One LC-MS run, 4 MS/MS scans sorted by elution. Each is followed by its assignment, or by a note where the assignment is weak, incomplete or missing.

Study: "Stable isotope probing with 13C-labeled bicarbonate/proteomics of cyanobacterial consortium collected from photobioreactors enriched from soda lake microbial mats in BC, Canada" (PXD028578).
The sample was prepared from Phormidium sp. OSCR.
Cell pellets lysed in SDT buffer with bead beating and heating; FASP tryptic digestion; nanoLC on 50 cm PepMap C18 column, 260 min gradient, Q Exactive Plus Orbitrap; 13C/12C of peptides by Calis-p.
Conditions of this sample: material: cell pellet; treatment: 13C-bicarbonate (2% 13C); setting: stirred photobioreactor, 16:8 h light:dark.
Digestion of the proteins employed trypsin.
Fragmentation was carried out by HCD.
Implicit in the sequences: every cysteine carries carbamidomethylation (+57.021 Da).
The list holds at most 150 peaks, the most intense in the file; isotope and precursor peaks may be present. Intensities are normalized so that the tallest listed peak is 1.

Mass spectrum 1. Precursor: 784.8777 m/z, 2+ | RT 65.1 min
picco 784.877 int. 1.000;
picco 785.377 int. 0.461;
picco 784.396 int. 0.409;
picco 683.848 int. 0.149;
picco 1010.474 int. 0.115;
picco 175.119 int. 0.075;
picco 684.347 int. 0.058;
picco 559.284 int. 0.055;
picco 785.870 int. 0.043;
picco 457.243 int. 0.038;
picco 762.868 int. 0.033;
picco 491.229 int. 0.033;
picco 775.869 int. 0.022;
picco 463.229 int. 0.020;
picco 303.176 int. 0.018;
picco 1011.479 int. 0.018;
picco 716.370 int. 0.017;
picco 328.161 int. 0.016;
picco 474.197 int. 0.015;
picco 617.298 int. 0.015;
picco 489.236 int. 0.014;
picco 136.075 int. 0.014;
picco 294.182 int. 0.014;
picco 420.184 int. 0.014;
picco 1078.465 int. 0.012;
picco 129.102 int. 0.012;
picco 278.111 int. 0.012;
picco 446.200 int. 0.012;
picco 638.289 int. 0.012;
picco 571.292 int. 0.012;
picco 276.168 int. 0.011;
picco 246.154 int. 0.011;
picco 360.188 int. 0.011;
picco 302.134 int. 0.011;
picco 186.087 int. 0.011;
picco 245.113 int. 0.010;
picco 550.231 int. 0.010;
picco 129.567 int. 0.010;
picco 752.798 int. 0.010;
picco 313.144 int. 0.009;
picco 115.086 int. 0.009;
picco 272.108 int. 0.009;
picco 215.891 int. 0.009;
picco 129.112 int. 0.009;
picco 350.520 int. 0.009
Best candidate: no reliable match

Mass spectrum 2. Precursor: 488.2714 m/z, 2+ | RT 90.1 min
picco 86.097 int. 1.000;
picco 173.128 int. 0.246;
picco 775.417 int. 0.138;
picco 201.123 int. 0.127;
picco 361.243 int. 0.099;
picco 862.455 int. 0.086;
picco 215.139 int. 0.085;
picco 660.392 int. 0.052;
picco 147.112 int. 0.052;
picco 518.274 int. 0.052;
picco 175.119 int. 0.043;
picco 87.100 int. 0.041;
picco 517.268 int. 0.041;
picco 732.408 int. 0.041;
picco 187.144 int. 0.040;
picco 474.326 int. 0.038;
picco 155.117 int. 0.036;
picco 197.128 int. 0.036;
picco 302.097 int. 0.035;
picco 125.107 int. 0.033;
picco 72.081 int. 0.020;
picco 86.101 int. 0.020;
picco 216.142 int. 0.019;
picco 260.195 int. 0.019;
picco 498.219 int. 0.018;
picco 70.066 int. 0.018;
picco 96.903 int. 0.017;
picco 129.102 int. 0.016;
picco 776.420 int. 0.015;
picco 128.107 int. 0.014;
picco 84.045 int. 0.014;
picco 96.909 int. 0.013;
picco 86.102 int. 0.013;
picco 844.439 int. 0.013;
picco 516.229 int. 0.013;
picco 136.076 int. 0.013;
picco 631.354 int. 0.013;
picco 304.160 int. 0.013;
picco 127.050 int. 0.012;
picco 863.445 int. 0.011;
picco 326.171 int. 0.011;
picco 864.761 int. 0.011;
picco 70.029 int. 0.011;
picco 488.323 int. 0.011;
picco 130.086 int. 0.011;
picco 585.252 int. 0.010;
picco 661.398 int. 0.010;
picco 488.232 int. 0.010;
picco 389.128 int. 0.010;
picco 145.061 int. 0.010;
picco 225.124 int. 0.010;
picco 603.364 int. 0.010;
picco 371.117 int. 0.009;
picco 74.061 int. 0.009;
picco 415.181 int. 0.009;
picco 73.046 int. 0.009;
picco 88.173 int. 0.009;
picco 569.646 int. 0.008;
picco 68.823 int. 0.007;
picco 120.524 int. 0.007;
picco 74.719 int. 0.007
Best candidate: unidentified

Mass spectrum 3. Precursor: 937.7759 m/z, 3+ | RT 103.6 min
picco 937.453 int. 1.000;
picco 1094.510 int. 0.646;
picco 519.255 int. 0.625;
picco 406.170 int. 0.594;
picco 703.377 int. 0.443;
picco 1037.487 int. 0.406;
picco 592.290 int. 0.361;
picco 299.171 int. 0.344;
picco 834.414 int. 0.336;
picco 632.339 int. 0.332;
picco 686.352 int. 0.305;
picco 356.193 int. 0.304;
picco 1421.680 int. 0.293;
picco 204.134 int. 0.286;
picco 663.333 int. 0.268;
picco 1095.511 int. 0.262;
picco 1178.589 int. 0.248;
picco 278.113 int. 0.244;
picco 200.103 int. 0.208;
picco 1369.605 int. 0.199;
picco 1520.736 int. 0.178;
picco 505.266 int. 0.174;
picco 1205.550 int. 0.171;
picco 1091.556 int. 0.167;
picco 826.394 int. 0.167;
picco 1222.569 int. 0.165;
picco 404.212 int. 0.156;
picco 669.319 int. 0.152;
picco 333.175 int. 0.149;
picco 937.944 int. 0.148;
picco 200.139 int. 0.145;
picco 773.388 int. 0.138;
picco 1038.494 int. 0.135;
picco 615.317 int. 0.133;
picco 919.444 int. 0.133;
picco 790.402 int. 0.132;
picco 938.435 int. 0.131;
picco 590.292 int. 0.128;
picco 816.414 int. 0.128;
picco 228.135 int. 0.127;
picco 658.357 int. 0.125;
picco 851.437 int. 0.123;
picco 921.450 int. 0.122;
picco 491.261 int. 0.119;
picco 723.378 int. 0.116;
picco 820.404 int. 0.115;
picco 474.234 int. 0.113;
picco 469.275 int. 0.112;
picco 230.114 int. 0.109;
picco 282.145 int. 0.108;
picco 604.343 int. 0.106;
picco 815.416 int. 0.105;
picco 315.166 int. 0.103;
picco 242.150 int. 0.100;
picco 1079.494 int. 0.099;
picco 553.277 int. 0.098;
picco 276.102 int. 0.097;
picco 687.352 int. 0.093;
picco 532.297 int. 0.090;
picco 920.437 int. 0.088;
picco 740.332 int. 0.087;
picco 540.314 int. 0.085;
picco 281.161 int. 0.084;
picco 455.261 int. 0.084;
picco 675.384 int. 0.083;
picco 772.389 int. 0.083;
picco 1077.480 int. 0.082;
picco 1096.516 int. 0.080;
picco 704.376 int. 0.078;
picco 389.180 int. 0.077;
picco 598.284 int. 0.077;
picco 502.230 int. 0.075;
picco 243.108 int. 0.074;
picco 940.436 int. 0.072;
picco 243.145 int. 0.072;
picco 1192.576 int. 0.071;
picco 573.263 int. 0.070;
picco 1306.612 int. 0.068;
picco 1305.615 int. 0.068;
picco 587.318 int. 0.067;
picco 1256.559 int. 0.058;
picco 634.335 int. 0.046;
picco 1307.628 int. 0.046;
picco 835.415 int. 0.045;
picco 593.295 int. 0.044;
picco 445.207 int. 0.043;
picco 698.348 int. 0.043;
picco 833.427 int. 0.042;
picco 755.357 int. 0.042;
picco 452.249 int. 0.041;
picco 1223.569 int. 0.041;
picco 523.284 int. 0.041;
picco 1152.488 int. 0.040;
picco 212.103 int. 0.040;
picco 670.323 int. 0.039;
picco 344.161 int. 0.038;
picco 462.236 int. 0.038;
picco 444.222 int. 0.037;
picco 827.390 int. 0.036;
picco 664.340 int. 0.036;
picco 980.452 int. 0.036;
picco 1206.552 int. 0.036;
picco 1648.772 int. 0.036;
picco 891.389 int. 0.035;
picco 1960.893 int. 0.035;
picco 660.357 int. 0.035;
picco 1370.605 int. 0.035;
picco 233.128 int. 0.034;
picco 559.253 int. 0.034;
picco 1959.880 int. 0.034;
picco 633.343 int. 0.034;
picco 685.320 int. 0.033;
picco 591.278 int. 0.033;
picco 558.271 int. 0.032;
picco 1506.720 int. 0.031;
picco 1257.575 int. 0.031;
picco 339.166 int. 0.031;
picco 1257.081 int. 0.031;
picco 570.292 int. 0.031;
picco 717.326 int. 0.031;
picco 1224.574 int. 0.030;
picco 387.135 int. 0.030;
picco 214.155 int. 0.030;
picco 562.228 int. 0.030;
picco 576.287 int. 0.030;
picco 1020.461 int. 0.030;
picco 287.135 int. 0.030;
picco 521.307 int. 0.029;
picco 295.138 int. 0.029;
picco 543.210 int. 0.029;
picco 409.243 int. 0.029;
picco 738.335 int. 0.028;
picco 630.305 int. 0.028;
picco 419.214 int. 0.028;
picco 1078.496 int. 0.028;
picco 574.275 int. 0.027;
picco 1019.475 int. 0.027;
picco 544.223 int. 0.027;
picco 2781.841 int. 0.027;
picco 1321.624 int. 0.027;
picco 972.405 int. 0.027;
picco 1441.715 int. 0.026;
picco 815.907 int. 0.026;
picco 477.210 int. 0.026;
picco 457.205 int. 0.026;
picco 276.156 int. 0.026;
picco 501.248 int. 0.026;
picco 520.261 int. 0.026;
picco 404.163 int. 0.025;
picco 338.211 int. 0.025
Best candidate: unknown

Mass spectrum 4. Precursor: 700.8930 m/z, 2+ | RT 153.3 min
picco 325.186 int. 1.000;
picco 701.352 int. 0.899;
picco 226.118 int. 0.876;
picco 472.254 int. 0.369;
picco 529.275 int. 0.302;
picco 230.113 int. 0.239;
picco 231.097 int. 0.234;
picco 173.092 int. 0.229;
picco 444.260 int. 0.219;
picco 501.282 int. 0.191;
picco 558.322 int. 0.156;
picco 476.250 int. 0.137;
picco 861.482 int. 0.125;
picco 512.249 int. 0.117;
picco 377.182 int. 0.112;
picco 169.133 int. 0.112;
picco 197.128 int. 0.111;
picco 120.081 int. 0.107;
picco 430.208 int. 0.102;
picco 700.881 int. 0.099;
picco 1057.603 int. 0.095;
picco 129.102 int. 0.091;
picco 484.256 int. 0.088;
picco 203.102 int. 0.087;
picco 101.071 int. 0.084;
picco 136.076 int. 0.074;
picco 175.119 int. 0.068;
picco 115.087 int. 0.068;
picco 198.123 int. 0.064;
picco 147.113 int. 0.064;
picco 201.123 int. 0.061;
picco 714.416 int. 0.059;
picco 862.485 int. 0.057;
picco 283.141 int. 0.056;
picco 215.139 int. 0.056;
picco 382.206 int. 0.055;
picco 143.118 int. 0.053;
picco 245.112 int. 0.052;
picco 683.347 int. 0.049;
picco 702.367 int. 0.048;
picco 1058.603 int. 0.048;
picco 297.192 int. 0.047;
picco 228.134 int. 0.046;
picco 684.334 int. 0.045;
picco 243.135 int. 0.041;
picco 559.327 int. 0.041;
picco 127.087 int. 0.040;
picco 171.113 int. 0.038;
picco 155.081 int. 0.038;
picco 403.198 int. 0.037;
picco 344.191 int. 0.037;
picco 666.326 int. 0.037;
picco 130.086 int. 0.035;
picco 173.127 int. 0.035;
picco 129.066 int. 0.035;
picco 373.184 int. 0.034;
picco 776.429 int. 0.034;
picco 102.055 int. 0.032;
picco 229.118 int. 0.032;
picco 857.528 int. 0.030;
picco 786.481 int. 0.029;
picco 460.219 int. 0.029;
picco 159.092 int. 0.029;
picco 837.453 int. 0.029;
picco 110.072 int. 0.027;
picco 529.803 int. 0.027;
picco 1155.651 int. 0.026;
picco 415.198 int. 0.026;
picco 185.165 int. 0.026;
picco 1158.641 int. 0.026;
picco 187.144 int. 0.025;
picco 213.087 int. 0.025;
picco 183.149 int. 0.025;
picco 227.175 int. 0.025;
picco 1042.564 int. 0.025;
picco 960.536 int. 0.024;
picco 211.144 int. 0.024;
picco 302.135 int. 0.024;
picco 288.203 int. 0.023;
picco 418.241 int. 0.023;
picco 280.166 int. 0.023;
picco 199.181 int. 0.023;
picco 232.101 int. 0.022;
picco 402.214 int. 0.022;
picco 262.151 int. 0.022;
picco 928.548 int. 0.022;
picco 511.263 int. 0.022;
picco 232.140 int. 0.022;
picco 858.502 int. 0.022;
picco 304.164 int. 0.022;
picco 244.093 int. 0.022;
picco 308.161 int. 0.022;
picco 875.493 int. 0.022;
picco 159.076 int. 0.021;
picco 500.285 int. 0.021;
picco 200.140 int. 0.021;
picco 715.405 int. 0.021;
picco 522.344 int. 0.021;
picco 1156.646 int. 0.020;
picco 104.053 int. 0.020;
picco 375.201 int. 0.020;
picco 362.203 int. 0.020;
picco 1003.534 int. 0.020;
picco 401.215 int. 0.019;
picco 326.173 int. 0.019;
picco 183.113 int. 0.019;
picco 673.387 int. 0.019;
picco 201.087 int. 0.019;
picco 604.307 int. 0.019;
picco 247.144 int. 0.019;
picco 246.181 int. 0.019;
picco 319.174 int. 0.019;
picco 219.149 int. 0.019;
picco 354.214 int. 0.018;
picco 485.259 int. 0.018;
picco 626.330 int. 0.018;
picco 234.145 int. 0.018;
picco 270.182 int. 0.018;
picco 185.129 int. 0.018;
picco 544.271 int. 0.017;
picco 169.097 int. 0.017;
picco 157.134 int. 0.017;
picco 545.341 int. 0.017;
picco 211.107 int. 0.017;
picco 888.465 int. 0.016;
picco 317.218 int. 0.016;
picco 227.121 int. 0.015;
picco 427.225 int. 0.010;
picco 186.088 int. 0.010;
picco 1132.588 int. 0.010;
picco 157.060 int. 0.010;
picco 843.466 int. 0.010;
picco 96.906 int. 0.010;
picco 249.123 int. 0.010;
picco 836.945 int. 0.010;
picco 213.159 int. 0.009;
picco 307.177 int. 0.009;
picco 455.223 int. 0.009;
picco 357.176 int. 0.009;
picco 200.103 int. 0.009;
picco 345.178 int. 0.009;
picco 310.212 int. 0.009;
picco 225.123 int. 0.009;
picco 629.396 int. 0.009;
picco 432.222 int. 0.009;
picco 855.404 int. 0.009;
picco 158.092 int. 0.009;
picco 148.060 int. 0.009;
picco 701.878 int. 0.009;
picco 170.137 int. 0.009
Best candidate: LETEAALQALVSR - medium, 70%
Fragment assignments: 1057.603 [y(10)], 101.071 [immonium Q], 175.119 [y(1)], 215.139 [a(2)], 1058.603 [y(10) isotope], 243.135 [b(2)], 344.191 [y(3)-NH3], 102.055 [immonium E], 857.528 [y(8)], 786.481 [y(7)], 1158.641 [y(11)], 262.151 [y(2)], 928.548 [y(9)], 326.173 [b(3)-H2O], 673.387 [y(6)], 545.341 [y(5)], 225.123 [b(2)-H2O], 158.092 [y(1)-NH3]